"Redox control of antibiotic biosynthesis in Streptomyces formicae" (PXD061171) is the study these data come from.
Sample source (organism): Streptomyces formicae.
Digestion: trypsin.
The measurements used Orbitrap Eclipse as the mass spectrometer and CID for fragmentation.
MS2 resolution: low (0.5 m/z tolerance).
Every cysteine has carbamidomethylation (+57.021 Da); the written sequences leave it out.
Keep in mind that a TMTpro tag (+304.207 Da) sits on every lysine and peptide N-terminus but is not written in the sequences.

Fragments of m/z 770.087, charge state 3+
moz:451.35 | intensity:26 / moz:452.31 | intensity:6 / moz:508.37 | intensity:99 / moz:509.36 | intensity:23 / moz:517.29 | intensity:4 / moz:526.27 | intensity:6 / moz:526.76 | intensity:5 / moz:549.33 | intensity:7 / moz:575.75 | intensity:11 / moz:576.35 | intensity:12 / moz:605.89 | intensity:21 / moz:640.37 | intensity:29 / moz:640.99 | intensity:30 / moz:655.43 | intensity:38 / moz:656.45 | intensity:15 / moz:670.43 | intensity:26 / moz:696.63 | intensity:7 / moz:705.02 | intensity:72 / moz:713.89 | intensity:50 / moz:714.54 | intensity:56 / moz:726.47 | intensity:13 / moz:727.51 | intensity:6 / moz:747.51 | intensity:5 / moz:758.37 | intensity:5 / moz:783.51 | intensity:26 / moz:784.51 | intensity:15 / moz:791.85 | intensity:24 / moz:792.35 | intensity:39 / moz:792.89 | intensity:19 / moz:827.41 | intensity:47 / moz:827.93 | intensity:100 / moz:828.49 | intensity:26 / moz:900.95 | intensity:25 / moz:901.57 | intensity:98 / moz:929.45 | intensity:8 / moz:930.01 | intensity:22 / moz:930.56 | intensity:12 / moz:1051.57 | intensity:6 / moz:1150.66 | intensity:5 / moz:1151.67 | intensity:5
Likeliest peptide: SAVCDTIVEFVGAFGK
How sure: very likely, 90%
Chemical formula: C92[13C]14H168N20[15N]4O30S | Calculated monoisotopic mass: 2307.2430 Da | Explained intensity: 53% | Observed mass: 2307.239 Da
Annotated peaks:
| m/z | ion |
|---|---|
| 451.35 | y1 |
| 452.31 | y1 isotope |
| 508.37 | y2 |
| 509.36 | y2 isotope |
| 526.27 | b7²⁺ |
| 575.75 | b8²⁺ |
| 640.37 | b9²⁺ |
| 655.43 | y3 |
| 656.45 | y3 isotope |
| 705.02 | b10-H2O²⁺ |
| 713.89 | b10²⁺ |
| 726.47 | y4 |
| 783.51 | y5 |
| 784.51 | y5 isotope |
| 792.35 | b12²⁺ |
| 827.41 | b13²⁺ |
| 900.95 | b14²⁺ |
| 929.45 | b15²⁺ |
| 1051.57 | b7 |
| 1150.66 | b8 |